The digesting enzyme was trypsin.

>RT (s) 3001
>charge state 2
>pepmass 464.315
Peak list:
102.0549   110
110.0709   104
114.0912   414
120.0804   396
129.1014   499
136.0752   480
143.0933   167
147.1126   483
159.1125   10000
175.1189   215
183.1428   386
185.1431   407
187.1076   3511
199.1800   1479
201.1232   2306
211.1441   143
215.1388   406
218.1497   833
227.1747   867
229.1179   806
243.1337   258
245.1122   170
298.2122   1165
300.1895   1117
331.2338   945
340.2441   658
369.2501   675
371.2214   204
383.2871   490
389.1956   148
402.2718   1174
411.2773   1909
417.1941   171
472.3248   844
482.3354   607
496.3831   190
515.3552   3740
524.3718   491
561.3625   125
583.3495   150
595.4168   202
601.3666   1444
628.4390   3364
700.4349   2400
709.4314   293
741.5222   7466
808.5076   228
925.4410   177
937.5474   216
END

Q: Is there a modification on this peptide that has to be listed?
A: Negative.

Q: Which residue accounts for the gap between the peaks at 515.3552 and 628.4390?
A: The observed gap, 113.0838, agrees with the residue mass of leucine or isoleucine (L/I), 113.0841.

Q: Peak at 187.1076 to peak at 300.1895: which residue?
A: The gap amounts to 113.0819; the matching residue is leucine or isoleucine (L/I) at residue mass 113.0841.

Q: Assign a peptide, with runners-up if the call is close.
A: SVLILALAK, probability 99%

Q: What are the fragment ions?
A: a2 159.1125 | y7 741.5222 | y5 515.3552 | b2 187.1076 | y6 628.4390 | y2-NH3 201.1232 | int. LI-CO 199.1800 | y4 402.2718 | int. ILA 298.2122 | b3 300.1895 | y3 331.2338 | int. LI 227.1747 | y2 218.1497 | int. LALA 369.2501 | y1-H2O 129.1014 | y1 147.1126

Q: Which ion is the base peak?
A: The ion a2 gives the peak at m/z 159.1125; it corresponds to the first 2 residues (SV), charge 1+, minus CO.

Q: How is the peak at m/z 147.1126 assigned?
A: The peak at m/z 147.1126 is y1: the last residue (K), charge 1+.

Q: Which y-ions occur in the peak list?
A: y1, y2, y3, y4, y5, y6 and y7.

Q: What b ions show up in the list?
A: b2 and b3.